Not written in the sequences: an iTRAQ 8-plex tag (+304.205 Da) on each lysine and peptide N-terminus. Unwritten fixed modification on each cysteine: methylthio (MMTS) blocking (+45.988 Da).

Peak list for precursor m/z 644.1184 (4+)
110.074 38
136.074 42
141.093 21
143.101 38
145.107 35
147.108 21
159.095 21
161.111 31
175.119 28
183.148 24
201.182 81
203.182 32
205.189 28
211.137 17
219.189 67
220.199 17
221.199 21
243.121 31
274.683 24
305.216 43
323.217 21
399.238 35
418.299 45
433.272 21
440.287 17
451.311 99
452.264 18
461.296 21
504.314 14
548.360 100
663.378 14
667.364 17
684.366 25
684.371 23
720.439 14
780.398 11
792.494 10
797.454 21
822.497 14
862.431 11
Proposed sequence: no reliable match
Measured neutral mass: 2572.444 Da

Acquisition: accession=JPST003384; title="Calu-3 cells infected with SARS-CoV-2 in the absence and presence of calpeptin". Sampled organism(s): Homo sapiens. Sample details: strain: Calu-3; material: cells. Protease for the digest: trypsin. Tandem mass spectra were obtained on TripleTOF 5600.